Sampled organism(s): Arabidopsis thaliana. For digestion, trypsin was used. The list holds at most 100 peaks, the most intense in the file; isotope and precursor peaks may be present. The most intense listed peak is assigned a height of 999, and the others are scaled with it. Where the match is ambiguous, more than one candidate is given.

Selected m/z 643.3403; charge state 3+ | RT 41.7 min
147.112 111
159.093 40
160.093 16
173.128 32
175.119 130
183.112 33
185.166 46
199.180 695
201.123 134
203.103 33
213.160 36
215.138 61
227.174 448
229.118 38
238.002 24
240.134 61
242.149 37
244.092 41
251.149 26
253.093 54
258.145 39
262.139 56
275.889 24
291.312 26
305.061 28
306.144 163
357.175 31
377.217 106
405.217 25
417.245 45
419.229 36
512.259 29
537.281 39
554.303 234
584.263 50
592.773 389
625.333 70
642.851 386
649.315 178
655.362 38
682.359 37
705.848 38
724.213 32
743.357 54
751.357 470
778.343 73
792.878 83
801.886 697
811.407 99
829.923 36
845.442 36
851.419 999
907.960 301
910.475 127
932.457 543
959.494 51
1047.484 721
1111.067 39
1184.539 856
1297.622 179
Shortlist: {"ILVTGFLHDSYQHLER": "99%"}
Error: +2.0 ppm; Order not fixed by the main ion series: G5-F6, S10-Y11, L14-E15
Annotation:
173.128 VT-CO internal
175.119 y1
183.112 VT-H2O internal
185.166 LV-CO internal
199.180 a2
201.123 VT internal
213.160 LV internal
227.174 b2
240.134 VTG-H2O internal
251.149 LH internal
253.093 HD internal
258.145 VTG internal
306.144 TGF internal
417.245 y3
419.229 TGFL internal
537.281 y4-NH3
554.303 y4
584.263 y9-NH3^2
592.773 y9^2
649.315 y10^2
682.359 y5
751.357 y12^2
792.878 y13-H2O^2
801.886 y13^2
851.419 y14^2
907.960 y15^2
932.457 y7
1047.484 y8
1184.539 y9
1297.622 y10